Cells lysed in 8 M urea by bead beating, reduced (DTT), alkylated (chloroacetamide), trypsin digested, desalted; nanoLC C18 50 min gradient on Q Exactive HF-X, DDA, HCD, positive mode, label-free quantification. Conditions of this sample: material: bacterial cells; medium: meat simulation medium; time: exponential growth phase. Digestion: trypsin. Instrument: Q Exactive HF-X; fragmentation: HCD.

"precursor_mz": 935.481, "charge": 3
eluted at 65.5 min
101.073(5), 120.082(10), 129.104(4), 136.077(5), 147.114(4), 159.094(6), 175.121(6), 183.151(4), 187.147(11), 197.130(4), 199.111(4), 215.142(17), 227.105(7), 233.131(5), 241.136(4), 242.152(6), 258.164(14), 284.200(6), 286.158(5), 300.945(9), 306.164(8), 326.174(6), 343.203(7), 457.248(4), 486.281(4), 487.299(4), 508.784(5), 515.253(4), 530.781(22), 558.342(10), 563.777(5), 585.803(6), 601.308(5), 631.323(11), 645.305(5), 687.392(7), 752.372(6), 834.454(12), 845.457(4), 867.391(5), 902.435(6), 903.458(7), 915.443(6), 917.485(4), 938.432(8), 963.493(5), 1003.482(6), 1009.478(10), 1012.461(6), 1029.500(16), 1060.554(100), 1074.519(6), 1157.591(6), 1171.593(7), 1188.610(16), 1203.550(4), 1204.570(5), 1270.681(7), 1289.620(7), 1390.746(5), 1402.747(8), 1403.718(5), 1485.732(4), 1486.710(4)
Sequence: LGIMADWQNPYITLQPEFEAAQLR
Confidence: 90%
PTMs: none
Chemical formula: C128H194N32O37S
Monoisotopic mass: 2803.4003 Da
Cleavages seen: 15 of 23
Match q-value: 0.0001
Measured neutral mass: 2803.421 Da
Order not shown by the fragments: L1-I3, M4-A5, W7-Q8, P10-Y11, T13-L14, A21-L23
Fragment annotation:
mz,ion
101.07,imm. Q
120.08,imm. F
136.08,imm. Y
159.09,imm. W
175.12,y1
187.15,int IT-CO
197.13,int IT-H2O
199.11,int PE-CO
215.14,int IT
227.11,int PE
242.15,int LQ
284.20,b3
343.20,int TLQ
486.28,b5
487.30,y4
530.78,y9²⁺
558.34,y5
585.80,y10-H2O²⁺
601.31,b6
687.39,y6
834.45,y7
915.44,b8
963.49,y8
1012.46,b9-NH3
1029.50,b9
1060.55,y9
1171.59,y10-NH3
1188.61,y10
1289.62,b11
1402.75,y12
1485.73,b13-H2O
1486.71,b13-NH3